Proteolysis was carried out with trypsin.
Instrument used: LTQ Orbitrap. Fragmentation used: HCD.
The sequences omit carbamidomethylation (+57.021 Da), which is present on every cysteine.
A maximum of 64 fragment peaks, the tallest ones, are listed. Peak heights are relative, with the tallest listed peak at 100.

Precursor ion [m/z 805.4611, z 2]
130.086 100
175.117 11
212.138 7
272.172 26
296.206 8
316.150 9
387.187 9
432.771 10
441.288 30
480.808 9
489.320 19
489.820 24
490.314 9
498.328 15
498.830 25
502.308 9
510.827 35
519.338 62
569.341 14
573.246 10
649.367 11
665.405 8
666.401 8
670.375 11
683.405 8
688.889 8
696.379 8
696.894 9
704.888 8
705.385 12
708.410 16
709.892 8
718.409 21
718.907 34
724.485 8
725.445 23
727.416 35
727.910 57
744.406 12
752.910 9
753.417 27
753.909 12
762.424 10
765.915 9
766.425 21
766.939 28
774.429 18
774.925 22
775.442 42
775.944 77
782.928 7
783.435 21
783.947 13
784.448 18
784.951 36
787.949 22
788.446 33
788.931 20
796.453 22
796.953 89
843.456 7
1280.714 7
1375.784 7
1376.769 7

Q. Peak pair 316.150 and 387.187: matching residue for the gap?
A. A residue mass of 71.037, that of alanine (A), matches the observed gap of 71.037.

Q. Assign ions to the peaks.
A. y1+ = 175.12; y2+ = 272.17; y6+ = 725.45; y8++ = 519.34; y12++ = 683.41; b3+ = 316.15; b4+ = 387.19; b6+ = 573.25; b13++ = 718.41; y6-NH3+ = 708.41; y8-NH3++ = 510.83; b13-NH3++ = 709.89; a1+ = 130.09; prec-H2O++ = 796.45; prec-NH3++ = 796.95; b13++ 13C = 718.91

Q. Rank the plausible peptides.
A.
* (me2)-ESAAADK(me2)RPTVRPR, very likely

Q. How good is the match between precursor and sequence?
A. Since the calculated m/z is 805.4603, the error works out to +1.0 ppm.

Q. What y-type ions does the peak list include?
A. y1, y2, y6, y8 and y12.

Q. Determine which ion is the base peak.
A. m/z 130.086 is labelled a1+, which refers to the first residue (E), charge 1+, minus CO.